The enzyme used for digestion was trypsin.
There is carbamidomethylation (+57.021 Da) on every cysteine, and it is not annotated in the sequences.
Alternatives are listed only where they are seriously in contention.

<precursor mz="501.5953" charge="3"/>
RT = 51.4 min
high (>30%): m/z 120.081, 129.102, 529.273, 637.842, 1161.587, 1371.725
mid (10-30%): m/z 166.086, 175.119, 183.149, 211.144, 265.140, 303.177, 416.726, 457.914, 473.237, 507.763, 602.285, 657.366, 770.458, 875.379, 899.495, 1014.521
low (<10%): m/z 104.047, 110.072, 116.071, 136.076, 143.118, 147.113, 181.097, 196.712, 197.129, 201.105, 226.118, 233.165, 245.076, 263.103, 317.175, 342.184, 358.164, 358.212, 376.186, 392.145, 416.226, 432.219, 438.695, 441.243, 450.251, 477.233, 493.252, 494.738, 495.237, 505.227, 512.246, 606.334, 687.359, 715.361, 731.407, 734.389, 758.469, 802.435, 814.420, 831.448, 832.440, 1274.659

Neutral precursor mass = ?
Neutral mass: 1501.764 Da; formula: (m/z − 1.00728) × 3.

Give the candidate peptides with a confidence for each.
MPLFDELKPEQR - 0.99

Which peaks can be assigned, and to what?
175.12 = y1, 303.18 = y2, 432.22 = y3, 529.27 = y4, 265.14 = y4 2+, 657.37 = y5, 770.46 = y6, 899.50 = y7, 450.25 = y7 2+, 1014.52 = y8, 507.76 = y8 2+, 1161.59 = y9, 637.84 = y10 2+, 1371.73 = y11, 457.91 = y11 3+, 342.18 = b3, 512.25 = y4-NH3, 441.24 = y7-H2O 2+, 201.11 = a2, 183.15 = int(PL-CO), 211.14 = int(PL), 245.08 = int(DE), 263.10 = int(FD), 358.16 = int(DEL), 358.21 = int(PLF), 376.19 = int(LFD), 392.15 = int(FDE), 473.24 = int(PLFD), 505.23 = int(LFDE), 602.29 = int(PLFDE), 715.36 = int(PLFDEL), 120.08 = imm(F)